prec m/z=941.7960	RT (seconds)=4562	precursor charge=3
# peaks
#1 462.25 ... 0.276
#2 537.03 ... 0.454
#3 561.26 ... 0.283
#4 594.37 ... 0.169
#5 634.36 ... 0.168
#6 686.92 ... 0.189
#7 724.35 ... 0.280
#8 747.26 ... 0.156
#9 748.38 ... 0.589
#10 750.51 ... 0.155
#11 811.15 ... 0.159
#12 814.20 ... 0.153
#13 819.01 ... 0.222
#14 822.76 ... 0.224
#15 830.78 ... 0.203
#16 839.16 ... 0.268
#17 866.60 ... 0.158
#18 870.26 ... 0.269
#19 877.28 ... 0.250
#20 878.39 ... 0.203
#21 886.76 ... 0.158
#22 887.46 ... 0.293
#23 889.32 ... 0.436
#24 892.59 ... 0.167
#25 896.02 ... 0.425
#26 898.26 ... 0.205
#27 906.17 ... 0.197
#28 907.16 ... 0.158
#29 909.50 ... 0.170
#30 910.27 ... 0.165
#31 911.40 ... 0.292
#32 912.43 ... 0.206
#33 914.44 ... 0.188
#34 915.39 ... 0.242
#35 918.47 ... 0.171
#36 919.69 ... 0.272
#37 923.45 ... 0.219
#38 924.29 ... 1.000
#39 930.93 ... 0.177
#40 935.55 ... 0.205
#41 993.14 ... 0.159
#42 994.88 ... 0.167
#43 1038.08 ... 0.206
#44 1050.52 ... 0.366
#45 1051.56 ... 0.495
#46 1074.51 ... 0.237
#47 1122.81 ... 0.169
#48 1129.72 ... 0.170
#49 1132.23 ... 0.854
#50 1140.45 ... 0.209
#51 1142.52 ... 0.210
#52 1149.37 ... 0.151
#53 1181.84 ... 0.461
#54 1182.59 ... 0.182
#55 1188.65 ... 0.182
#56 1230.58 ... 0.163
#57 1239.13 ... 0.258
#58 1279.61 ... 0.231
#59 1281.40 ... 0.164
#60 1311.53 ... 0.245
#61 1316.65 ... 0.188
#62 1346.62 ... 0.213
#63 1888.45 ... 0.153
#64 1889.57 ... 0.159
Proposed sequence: [TMTpro]-TDLNPDNLQGGDDLDPN[Deamidated]YVLSSR
Certainty: 60%
Also possible: [TMTpro]-TDLNPDNLQ[Deamidated]GGDDLDPNYVLSSR (15%); [TMTpro]-TDLNPDN[Deamidated]LQGGDDLDPNYVLSSR (10%)
Peak assignments, assuming the first: 462.25: y4, 561.26: y5, 634.36: b3, 724.35: y6, 748.38: b4, 819.01: y15++, 886.76: b14++, 918.47: y8-H2O, 923.45: y17-H2O++, 935.55: b15-H2O++, 993.14: b16++, 1050.52: b17++, 1051.56: y9, 1074.51: b7, 1132.23: b18++, 1181.84: b19++, 1279.61: y11

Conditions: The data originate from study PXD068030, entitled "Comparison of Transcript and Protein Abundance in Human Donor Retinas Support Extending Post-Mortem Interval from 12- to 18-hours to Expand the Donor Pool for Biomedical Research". Species of origin: Homo sapiens. Peptides were generated by digestion with trypsin. Mass spectrometer Orbitrap Eclipse, fragmentation CID. Low-resolution MS/MS; allow 0.5 m/z on fragment masses.